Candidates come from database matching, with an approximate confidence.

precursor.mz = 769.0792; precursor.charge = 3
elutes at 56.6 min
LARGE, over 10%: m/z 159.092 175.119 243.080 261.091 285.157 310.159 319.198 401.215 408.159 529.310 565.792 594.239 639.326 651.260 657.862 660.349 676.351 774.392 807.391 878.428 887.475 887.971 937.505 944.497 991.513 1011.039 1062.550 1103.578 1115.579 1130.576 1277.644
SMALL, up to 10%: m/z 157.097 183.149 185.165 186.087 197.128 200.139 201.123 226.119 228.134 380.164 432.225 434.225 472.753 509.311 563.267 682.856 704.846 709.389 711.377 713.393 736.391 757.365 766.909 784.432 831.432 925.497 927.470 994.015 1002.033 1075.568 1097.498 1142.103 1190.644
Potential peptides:
  VGQFVIERADKALAMIEDTAK, 99%
Formula: C101H169N27O32S | Precursor neutral mass: 2304.216 Da
What each peak is: b2 at 157.097; y2-H2O at 200.139; y2-NH3 at 201.123; b3 at 285.157; y3 at 319.198; b4 at 432.225; y4 at 434.225; y5 at 563.267; b12 2+ at 657.862; y6 at 676.351; y14 2+ at 766.909; y7 at 807.391; y15 2+ at 831.432; y8 at 878.428; y16 2+ at 887.971; y17 2+ at 937.505; y9 at 991.513; b18 2+ at 994.015; y18-H2O 2+ at 1002.033; y18 2+ at 1011.039; y10 at 1062.550; y20 2+ at 1103.578; b10 at 1115.579; y11 at 1190.644

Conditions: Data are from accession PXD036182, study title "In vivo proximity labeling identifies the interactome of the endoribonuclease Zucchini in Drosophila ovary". The sample comes from Drosophila melanogaster. Experimental condition: material: ovary; genotype: transgenic Zucchini-TurboID; treatment: bait: Zucchini-TurboID; extract: streptavidin-enriched biotinylated peptides. Proteins were proteolysed with trypsin. Fragmentation by HCD; spectra measured on Orbitrap Eclipse.